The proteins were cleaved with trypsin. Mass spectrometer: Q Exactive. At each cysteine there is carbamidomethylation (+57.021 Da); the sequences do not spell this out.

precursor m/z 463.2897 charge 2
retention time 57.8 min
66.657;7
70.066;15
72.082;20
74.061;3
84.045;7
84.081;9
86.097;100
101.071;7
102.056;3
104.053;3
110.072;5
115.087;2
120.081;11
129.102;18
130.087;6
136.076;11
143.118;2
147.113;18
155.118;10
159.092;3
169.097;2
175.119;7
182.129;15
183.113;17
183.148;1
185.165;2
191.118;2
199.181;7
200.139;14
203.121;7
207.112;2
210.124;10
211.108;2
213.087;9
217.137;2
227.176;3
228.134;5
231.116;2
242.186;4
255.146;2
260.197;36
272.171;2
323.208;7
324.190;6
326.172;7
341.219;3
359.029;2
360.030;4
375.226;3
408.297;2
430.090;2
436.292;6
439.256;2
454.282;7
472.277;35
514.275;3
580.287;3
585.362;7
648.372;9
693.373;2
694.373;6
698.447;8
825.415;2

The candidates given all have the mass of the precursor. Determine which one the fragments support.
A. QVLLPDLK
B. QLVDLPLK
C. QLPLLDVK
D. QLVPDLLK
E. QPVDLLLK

Answer: A (QVLLPDLK). The number of matched b and y ions is 8 for A, 4 for B, 1 for C, 4 for D and 2 for E.

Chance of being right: 99%
Peak identities:
70.066: Imm-P
72.082: Imm-V
84.045: Imm-Q-NH3
84.081: Imm-K-NH3
86.097: Imm-L/I
101.071: a1
129.102: y1-H2O
130.087: y1-NH3
147.113: y1
199.181: LL-CO internal
200.139: a2
210.124: b2-H2O
211.108: b2-NH3
213.087: PD internal
227.176: LL internal
228.134: b2
242.186: y2-H2O
260.197: y2
323.208: b3-H2O
324.190: b3-NH3
326.172: LPD internal
341.219: b3
375.226: y3
436.292: b4-H2O
439.256: LLPD internal
454.282: parent-H2O(2+)
472.277: y4
585.362: y5
648.372: b6-H2O
698.447: y6